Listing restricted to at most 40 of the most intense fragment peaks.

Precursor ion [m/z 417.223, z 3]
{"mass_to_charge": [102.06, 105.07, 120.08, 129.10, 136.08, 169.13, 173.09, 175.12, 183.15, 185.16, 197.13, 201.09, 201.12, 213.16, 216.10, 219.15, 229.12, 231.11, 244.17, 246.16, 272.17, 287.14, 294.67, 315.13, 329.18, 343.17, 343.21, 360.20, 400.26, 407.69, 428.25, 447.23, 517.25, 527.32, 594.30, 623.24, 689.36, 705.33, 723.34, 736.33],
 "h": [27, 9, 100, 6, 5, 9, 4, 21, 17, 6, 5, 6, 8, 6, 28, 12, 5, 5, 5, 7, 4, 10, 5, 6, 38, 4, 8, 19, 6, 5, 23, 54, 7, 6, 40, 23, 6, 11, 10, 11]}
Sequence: SQLVVEFSNAR
Estimated confidence: 0.99
Mods: none | Calculated mass: 1248.6463 Da | Explained intensity: 69% | Cleavages seen: 9 of 10 | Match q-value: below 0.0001 | Order not shown by the fragments: S1-Q2
Matched peaks:
* 102.06 = imm(E)
* 120.08 = imm(F)
* 175.12 = y1
* 185.16 = int(LV-CO)
* 213.16 = int(LV)
* 216.10 = b2
* 246.16 = y2
* 329.18 = b3
* 343.17 = y3-NH3
* 360.20 = y3
* 400.26 = a4
* 428.25 = b4
* 447.23 = y4
* 527.32 = b5
* 594.30 = y5
* 705.33 = y6-H2O
* 723.34 = y6

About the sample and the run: Recorded for this sample: organism: Synechococcus; treatment: cyanophage infection. Digestion: trypsin. Fragment spectra were generated by HCD and measured on Q Exactive.